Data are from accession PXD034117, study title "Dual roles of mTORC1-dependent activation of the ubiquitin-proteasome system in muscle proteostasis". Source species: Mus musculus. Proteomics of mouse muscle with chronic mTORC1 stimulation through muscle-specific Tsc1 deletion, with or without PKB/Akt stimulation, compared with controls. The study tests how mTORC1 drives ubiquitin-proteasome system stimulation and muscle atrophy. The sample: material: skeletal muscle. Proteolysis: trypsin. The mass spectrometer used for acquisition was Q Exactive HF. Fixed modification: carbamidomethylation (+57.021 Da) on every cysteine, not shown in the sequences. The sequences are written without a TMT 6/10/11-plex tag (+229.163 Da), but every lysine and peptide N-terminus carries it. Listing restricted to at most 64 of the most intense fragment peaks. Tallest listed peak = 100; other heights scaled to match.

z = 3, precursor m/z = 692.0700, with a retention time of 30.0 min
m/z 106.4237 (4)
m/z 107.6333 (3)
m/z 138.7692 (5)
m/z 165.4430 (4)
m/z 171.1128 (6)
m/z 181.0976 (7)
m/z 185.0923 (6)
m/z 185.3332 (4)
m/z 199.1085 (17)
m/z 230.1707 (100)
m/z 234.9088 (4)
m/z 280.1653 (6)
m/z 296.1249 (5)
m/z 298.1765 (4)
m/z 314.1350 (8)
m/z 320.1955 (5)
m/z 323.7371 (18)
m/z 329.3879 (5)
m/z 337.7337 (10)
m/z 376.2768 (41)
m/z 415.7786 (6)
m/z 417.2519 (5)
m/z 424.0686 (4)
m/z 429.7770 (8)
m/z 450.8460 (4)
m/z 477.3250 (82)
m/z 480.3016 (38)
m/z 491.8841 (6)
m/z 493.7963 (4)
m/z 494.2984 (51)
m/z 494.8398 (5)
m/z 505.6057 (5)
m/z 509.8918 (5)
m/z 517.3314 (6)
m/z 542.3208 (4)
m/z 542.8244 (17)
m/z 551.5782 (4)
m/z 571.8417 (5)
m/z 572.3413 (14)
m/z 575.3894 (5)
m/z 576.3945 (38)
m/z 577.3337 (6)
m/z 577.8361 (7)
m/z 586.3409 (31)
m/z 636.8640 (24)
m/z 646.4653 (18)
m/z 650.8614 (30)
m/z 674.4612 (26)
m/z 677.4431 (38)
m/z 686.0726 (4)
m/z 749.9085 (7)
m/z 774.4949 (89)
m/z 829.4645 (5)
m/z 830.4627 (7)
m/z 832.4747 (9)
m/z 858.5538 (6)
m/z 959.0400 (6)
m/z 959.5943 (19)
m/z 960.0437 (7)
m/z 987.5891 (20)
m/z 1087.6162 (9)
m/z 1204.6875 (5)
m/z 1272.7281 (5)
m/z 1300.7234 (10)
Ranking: {"SKPSEPSEPTVTK": 0.90}
Modifications: only the fixed ones; Theoretical neutral mass: 2073.1926 Da; Mass error: -2.1 ppm; Share of listed intensity explained: 76%; Cleavages seen: 10 of 12; Protein match: Titin (Ttn, A2ASS6); Observed mass: 2073.188 Da; Specificity: one end was not made by the enzyme
Peak identities: {"y(1)": 376.28, "y(2)": 477.33, "y(3)": 576.39, "y(4)": 677.44, "y(5)": 774.49, "y(8)": 1087.62, "b(2)": 674.46, "b(2)++": 337.73, "b(4)": 858.55, "b(4)++": 429.78, "b(5)": 987.59, "b(5)++": 494.30, "b(6)++": 542.82, "b(7)++": 586.34, "b(8)": 1300.72, "b(8)++": 650.86, "b(10)++": 749.91, "b(7)-H2O++": 577.33, "a(2)": 646.47, "a(5)": 959.59, "a(8)": 1272.73, "precursor-H2O+++": 686.07, "internal PT-CO": 171.11, "internal PT-H2O": 181.10, "internal PS": 185.09, "internal PT": 199.11, "internal PTV-H2O": 280.17, "internal PSE-H2O": 296.12, "internal PTV": 298.18, "internal PSE": 314.14, "whole tag": 230.17, "b(7)-H2O++ isotope": 577.84}